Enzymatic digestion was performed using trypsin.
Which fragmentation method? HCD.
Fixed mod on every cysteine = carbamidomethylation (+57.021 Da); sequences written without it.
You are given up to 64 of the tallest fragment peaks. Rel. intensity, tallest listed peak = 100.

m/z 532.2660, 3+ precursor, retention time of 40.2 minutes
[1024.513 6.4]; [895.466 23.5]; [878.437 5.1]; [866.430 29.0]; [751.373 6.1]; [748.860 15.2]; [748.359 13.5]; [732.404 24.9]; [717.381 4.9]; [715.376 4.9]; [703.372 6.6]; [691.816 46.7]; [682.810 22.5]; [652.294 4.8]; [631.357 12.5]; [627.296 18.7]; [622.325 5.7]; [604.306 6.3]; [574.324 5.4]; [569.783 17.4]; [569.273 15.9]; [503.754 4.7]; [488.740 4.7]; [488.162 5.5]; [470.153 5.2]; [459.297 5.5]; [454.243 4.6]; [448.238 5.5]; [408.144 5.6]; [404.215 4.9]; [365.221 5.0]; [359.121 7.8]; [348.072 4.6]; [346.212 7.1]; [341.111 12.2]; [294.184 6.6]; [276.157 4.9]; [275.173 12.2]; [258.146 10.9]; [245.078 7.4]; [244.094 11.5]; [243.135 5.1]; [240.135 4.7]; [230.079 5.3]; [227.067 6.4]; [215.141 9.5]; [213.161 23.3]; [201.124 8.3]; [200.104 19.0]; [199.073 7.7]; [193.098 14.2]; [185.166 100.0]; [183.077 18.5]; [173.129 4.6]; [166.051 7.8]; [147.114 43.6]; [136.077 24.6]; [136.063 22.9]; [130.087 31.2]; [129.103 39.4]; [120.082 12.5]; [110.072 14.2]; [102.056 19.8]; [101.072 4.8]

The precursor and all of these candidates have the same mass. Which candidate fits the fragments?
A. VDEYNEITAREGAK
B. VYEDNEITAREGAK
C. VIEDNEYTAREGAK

C; VIEDNEYTAREGAK.

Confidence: 0.99
Fragment annotation: E immonium (102.06) | y1-18 (129.10) | y1-17 (130.09) | Y immonium (136.08) | y1 (147.11) | a2 (185.17) | y2-17 (201.12) | b2 (213.16) | IE-28 internal (215.14) | ED-18 internal (227.07) | DN internal (230.08) | IE internal (243.14) | NE internal (244.09) | ED internal (245.08) | y3-17 (258.15) | y3 (275.17) | EDN-18 internal (341.11) | EDN internal (359.12) | y4 (404.22) | y8^2+ (448.24) | EDNE internal (488.16) | y9-18^2+ (503.75) | y10^2+ (569.78) | y11^2+ (627.30) | y6 (631.36) | b11-17^2+ (652.29) | y12-18^2+ (682.81) | y12^2+ (691.82) | y7-17 (715.38) | y7 (732.40) | y13^2+ (748.36) | y13^2+ M+1 (748.86) | y8-17 (878.44) | y8 (895.47) | y9 (1024.51)